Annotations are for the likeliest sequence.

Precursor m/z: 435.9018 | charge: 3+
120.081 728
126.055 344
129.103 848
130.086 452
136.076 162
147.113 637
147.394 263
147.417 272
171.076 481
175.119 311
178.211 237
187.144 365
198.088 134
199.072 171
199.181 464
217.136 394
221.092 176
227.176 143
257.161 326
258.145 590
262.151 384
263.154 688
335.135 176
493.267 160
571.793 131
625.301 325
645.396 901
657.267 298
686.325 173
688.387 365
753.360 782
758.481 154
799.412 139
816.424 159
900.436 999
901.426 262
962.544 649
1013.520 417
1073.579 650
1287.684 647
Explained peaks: 147.113 y1 +K; 962.544 y8; 129.103 y1-H2O; 130.086 y1-NH3; 257.161 y2-H2O; 258.145 y2-NH3; 1073.579 y9-NH3; 198.088 b2-H2O; 199.072 b2-NH3; 753.360 b7-H2O; 900.436 b8-H2O; 901.426 b8-NH3; 1013.520 b9-H2O; 571.793 b10-NH3++; 120.081 immonium F
First choice: QSQGVRDFIQK
Estimated confidence: tentative, 60%
Could also be: other - tentative, 40%
Precursor neutral mass: 1304.684 Da

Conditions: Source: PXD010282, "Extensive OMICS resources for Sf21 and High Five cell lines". The study's record names Spodoptera frugiperda and Trichoplusia ni. Digest: trypsin. Charge deconvolution was applied to those fragments whose charge was readable.